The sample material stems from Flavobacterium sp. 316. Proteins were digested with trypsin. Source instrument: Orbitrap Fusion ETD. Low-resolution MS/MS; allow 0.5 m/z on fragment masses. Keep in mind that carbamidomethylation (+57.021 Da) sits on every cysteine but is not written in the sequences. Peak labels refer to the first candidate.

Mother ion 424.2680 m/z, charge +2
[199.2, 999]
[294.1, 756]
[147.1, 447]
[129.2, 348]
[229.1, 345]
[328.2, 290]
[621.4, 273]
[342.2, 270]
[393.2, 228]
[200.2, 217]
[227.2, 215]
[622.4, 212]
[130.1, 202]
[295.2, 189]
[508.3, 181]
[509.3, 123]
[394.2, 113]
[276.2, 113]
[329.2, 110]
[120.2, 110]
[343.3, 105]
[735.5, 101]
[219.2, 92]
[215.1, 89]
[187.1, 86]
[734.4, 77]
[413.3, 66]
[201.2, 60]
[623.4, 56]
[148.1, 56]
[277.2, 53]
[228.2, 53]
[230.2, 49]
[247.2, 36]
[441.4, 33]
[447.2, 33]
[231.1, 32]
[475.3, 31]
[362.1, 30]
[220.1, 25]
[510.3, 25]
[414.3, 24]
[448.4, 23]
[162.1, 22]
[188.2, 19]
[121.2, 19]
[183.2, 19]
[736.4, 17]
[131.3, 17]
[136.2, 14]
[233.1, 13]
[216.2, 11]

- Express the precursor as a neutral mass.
  The expression (m/z − 1.00728) × 2 evaluates to 846.521 Da.

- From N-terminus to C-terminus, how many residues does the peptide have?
  Its length is 7 residues.

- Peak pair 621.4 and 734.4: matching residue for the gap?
  Between the peaks lies a gap of 113.0, matching leucine or isoleucine (L/I), for which the residue mass is 113.1.

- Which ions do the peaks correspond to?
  {"a2": 199.2, "y2": 294.1, "y1": 147.1, "y1-H2O": 129.2, "y5": 621.4, "y3": 393.2, "b2": 227.2, "y4": 508.3, "y2-H2O": 276.2, "Imm-F": 120.2, "y6": 734.4}

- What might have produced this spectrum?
  IILDVFK
Conf.: 85%
Close rivals: IIIDVFK, probability 10%
These differ only by I and L, which have the same mass.

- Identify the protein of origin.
  L-glutamate gamma-semialdehyde dehydrogenase (NU08_1459, A0A444W1L1, Flavobacterium anhuiense), residues 223 to 229; number of other genes with the same peptide: 1.

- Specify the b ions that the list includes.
  b2.